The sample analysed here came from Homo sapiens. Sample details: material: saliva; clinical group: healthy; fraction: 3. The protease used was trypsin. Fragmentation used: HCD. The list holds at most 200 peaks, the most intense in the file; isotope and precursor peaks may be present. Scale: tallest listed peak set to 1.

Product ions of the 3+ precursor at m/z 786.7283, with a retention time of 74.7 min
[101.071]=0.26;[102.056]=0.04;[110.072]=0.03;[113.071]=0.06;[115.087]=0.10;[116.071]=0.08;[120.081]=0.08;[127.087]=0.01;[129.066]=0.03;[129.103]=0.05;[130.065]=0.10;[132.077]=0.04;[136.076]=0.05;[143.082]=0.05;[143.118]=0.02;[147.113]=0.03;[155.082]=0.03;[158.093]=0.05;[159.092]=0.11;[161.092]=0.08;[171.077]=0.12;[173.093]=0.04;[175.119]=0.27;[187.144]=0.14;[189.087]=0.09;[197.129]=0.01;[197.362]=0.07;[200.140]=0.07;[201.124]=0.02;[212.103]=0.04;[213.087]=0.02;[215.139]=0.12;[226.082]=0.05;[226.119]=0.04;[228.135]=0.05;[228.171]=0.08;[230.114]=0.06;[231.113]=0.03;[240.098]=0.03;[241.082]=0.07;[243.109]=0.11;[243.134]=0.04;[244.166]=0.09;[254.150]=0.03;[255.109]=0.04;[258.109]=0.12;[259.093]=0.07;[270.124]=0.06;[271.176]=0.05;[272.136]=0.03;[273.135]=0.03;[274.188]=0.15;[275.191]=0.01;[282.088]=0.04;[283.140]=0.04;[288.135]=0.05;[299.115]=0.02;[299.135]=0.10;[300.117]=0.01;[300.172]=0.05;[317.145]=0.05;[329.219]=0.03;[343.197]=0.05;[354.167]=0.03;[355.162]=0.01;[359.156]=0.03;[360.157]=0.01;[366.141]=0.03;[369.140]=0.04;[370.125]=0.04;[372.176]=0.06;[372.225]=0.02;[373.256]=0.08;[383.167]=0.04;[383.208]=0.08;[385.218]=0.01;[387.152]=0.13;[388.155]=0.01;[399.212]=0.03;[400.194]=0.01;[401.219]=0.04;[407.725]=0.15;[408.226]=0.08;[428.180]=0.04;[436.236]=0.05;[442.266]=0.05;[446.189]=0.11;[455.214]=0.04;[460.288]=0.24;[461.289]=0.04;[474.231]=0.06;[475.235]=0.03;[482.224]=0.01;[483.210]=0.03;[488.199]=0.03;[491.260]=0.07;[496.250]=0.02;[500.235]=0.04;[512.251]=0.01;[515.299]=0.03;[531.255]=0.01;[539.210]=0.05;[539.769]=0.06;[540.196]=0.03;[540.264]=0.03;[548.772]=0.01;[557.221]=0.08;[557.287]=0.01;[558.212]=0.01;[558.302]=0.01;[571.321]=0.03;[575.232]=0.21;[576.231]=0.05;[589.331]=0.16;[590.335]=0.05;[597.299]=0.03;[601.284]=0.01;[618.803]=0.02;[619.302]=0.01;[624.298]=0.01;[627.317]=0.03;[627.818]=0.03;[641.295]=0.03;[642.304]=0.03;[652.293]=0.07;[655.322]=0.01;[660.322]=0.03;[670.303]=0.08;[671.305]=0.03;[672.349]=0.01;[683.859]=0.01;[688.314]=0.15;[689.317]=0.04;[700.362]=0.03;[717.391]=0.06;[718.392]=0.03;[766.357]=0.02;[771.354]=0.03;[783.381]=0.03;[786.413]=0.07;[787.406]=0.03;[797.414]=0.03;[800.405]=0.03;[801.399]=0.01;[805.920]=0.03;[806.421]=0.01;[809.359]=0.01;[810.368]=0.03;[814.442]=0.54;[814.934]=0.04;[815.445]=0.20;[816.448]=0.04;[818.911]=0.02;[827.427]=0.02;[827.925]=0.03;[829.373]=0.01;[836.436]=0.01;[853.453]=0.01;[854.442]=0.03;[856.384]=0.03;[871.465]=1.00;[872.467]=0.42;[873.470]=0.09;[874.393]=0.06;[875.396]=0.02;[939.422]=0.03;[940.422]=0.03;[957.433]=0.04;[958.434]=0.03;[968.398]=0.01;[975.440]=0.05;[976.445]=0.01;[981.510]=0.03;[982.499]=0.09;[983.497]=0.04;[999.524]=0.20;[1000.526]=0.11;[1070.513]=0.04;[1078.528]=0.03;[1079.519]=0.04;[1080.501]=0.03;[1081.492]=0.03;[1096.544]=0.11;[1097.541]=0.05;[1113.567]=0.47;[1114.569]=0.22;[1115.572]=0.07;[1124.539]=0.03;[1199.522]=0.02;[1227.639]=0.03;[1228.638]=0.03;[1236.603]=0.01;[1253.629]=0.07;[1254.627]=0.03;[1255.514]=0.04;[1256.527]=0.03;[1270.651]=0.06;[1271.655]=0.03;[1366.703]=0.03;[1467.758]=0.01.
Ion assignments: 871.465 y8, 814.442 y7, 1113.567 y10, 872.467 y8 13C, 175.119 y1, 101.071 imm. Q, 460.288 y4, 1114.569 y10 13C, 575.232 b5, 999.524 y9, 815.445 y7 13C, 589.331 y5, 688.314 b6, 274.188 y2, 407.725 y7 2+, 187.144 int TL-CO, 387.152 int QEE, 171.077 b2-H2O, 215.139 int TL, 258.109 int QE, 1000.526 y9 13C, 1096.544 y10-NH3, 446.189 b4, 159.092 imm. W, 243.109 int NQ, 299.135 b3-H2O, 189.087 b2, 982.499 y9-NH3, 873.470 y8 13C2, 161.092 a2, 557.221 b5-H2O, 670.303 b6-H2O, 383.208 int IWT-H2O, 373.256 y3, 408.226 y7 2+ 13C, 1253.629 y11-NH3, 259.093 int EE, 241.082 int EE-H2O, 491.260 y9-H2O 2+, 1115.572 y10 13C2, 874.393 b7, 717.391 y6, 372.176 int EEI, 1270.651 y11, 230.114 int TQ, 270.124 int WT-H2O, 288.135 int WT, 975.440 b8, 1097.541 y10-NH3 13C, 576.231 b5 13C, 317.145 b3, 300.172 int IW, 158.093 y1-NH3, 590.335 y5 13C, 436.236 y8 2+, 271.176 int LR(+0.98), 957.433 b8-H2O, 428.180 b4-H2O, 369.140 int QEE-H2O, 461.289 y4 13C, 102.056 imm. E, 689.317 b6 13C, 212.103 int TQ-H2O, 816.448 y7 13C2, 983.497 y9-NH3 13C, 500.235 int QEEI, 401.219 int IWT, 1070.513 b9-H2O, 226.119 int PQ, 243.134 int EI, 283.140 int QGP, 700.362 y6-NH3, 627.317 y11-NH3 2+, 797.414 y7-NH3, 856.384 b7-H2O, 671.305 b6-H2O 13C, 571.321 y5-H2O, 240.098 int QE-H2O, 354.167 int EEI-H2O, 1254.627 y11-NH3 13C, 627.818 y11-NH3 2+ 13C, 359.156 int TQE, 958.434 b8-H2O 13C, 272.136 int R(+0.98)N, 660.322 a6, 1366.703 y12-NH3, 981.510 y9-H2O, 155.082 int GP, 718.392 y6 13C, 488.199 int TQEE, 854.442 y8-NH3, 827.925 y14-NH3 2+ 13C, 1271.655 y11 13C, 399.212 y7-NH3 2+, 875.396 b7 13C, 827.427 y14-NH3 2+, 372.225 int TLR(+0.98), 360.157 int TQE 13C, 976.445 b8 13C, 557.287 y10 2+, 853.453 y8-H2O, 388.155 int QEE 13C, 683.859 y12-NH3 2+, 275.191 y2 13C, 127.087 int GP-CO, 197.129 int TL-H2O, 355.162 int PQE, 385.218 int LR(+0.98)N, 548.772 y10-NH3 2+, 400.194 int R(+0.98)NQ, 1467.758 y13-NH3, 558.302 int WTLR(+0.98)
Possible peptides:
  STQEEIWTLR(+0.98)NQGPQESVVR (prob. 99%)
Modifications: citrullination on R10; Elemental formula: C100H160N30O36; Mass error: +0.8 ppm; Share of listed intensity explained: 75%; Bonds covered: 18 of 19; Protein's organism: Homo sapiens; Measured neutral mass: 2357.163 Da